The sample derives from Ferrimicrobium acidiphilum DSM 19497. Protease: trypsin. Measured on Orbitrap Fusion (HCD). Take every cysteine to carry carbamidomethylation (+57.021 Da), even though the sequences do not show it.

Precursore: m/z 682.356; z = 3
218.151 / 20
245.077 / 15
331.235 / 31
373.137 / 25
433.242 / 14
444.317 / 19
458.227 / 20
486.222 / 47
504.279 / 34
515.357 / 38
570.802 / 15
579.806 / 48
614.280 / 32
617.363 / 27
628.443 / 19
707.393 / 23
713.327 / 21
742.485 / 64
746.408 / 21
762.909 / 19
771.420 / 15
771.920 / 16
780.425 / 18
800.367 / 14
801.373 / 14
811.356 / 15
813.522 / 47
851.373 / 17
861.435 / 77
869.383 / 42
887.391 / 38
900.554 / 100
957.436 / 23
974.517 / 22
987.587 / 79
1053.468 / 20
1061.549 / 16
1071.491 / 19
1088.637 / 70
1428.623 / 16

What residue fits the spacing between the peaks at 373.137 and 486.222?
Observed 113.085, residue mass 113.084, matched to leucine or isoleucine (L/I).

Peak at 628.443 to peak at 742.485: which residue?
The peaks are 114.042 apart, matching asparagine (N) with residue mass 114.043.

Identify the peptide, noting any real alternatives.
GAQ[Deamidated]DLQGSAQTSSANLAIIAK, probability 95%

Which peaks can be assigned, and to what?
y2 at 218.151, y3 at 331.235, y4 at 444.317, y5 at 515.357, y6 at 628.443, y7 at 742.485, y8 at 813.522, y9 at 900.554, y10 at 987.587, y11 at 1088.637, y16²⁺ at 780.425, b4 at 373.137, b5 at 486.222, b6 at 614.280, b10 at 957.436, y15-H2O²⁺ at 707.393, y16-H2O²⁺ at 771.420, y16-NH3²⁺ at 771.920, b9-H2O at 811.356, a5 at 458.227, Q[Deamidated]D internal at 245.077

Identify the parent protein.
NMT1/THI5 like protein (FEAC_16880, A0A0D8FTJ8), residues 257 to 277.

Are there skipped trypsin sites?
Missed cleavages: none.

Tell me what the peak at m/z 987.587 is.
Peak m/z 987.587 -> y10: the last 10 residues (SSANLAIIAK), charge 1+.